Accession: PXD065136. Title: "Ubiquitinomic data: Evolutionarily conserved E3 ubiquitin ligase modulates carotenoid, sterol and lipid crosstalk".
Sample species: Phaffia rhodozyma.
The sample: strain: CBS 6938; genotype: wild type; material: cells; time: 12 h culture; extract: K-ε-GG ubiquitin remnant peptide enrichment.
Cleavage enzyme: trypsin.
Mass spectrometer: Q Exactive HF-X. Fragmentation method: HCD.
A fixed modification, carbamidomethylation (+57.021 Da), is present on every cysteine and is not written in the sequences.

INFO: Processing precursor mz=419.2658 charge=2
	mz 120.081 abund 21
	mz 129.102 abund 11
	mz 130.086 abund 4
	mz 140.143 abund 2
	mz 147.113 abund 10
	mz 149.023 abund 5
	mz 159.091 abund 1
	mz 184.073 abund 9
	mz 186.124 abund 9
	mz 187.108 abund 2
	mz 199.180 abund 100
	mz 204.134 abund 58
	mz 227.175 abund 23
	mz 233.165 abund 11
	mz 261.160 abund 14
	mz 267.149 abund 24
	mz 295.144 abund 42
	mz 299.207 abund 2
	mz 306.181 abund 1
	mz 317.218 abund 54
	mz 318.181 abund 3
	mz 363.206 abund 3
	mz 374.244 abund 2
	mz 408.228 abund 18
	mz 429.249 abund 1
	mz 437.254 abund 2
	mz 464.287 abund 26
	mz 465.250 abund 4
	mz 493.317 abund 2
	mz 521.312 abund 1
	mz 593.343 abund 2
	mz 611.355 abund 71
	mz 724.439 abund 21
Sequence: LLFFIGK
Estimated confidence: 99%
Modifications: none; Elemental formula: C44H68N8O8; Backbone bonds with an ion: 6 of 6; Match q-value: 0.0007; Taxon: Phaffia rhodozyma; Neutral mass: 836.517 Da; Order taken from the database: none
Peak assignments: 120.08 -> imm. F, 129.10 -> y1-18, 130.09 -> y1-17, 147.11 -> y1, 186.12 -> y2-18, 187.11 -> y2-17, 199.18 -> a2, 204.13 -> y2, 227.18 -> b2, 233.17 -> internal LF-28, 261.16 -> internal LF, 267.15 -> internal FF-28, 295.14 -> internal FF, 299.21 -> y3-18, 306.18 -> y5(2+), 317.22 -> y3, 318.18 -> internal FIG, 374.24 -> b3, 408.23 -> internal LFF, 464.29 -> y4, 465.25 -> internal FFIG, 493.32 -> a4, 521.31 -> b4, 611.36 -> y5, 724.44 -> y6